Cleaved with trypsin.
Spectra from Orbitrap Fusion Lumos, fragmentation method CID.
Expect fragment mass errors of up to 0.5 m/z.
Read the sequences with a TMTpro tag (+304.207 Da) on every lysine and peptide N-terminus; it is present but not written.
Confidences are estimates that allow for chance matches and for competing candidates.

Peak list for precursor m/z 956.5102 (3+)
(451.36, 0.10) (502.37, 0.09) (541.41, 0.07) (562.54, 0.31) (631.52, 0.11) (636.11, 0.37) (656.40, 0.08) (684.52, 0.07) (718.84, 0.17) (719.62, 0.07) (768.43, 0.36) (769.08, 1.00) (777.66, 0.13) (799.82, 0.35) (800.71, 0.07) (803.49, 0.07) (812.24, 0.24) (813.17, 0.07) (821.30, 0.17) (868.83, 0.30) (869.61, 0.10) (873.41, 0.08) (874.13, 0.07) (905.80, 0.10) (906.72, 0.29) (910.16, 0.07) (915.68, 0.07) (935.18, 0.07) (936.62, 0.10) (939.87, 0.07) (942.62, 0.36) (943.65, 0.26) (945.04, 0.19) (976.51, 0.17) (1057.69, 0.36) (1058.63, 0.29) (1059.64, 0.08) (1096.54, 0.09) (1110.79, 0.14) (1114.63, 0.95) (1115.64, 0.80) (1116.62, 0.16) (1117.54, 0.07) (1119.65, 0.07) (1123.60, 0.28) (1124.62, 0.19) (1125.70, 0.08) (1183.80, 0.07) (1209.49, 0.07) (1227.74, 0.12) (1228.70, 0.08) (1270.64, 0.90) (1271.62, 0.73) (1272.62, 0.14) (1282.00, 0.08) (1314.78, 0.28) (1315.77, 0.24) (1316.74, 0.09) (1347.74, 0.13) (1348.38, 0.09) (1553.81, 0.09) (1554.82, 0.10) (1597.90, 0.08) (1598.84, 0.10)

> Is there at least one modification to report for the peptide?
No modification to report.

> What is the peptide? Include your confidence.
QWVEEFFPSVSLGDPTLETLLR
Probability: 0.99

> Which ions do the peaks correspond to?
y4 502.37; b6^2+ 562.54; y5 631.52; b8^2+ 684.52; b10^2+ 777.66; y15^2+ 799.82; b11^2+ 821.30; b12-18^2+ 868.83; y16^2+ 873.41; y8 942.62; y8 isotope 943.65; b5 976.51; y9 1057.69; y9 isotope 1058.63; y10-18 1096.54; y10 1114.63; y10 isotope 1115.64; b6 1123.60; b6 isotope 1124.62; b18^2+ 1183.80; y11 1227.74; y11 isotope 1228.70; b7 1270.64; b7 isotope 1271.62; y12 1314.78; y12 isotope 1315.77; b10 1553.81; b10 isotope 1554.82; y15 1597.90

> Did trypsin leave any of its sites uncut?
It has none.

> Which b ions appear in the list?
b5, b6, b7, b8, b10, b11 and b18.

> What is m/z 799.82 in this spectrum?
The annotation at m/z 799.82 is y15^2+, which stands for the last 15 residues (PSVSLGDPTLETLLR), charge 2+.

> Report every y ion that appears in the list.
y4, y5, y8, y9, y10, y11, y12, y15 and y16.